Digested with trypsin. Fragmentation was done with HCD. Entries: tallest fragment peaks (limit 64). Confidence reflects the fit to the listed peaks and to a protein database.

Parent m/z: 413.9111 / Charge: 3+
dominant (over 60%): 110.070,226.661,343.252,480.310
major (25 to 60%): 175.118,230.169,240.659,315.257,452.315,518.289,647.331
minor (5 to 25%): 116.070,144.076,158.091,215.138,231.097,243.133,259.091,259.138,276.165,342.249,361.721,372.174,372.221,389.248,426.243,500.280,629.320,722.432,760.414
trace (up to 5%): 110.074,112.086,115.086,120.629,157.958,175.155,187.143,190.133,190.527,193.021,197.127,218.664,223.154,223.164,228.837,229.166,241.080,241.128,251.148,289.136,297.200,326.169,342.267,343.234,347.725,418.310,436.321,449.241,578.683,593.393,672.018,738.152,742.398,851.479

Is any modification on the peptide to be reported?
The answer is yes: a TMT 6/10/11-plex tag on the N-terminus.

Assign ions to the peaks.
{"175.12": "y1+ +R", "276.17": "y2+ +T", "389.25": "y3+ +L", "518.29": "y4+ +E", "647.33": "y5+ +E", "760.41": "y6+ +L", "449.24": "y7++ +H", "343.25": "b1+ +(tmt)-I", "480.31": "b2+ +H", "240.66": "b2++", "593.39": "b3+ +L", "297.20": "b3++", "722.43": "b4+ +E", "361.72": "b4++", "851.48": "b5+ +E", "426.24": "b5++", "158.09": "y1-NH3+", "259.14": "y2-NH3+", "372.22": "y3-NH3+", "500.28": "y4-H2O+", "629.32": "y5-H2O+", "742.40": "y6-H2O+", "315.26": "a1+", "452.32": "a2+", "187.14": "LT-CO internal", "197.13": "LT-H2O internal", "215.14": "LT internal", "223.15": "HL-CO internal", "231.10": "EE-CO internal", "241.08": "EE-H2O internal", "243.13": "LE internal", "251.15": "HL internal", "259.09": "EE internal", "372.17": "LEE internal", "110.07": "Imm-H", "112.09": "Imm-R-NH3", "230.17": "intact tag"}

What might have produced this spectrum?
(tmt)-IHLEELTR
How sure: firm

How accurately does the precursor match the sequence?
Compared with the calculated m/z (413.9135), the error amounts to -5.7 ppm.

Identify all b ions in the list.
b1, b2, b3, b4 and b5.

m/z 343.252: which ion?
m/z 343.252 = b1+; the first residue (I), charge 1+.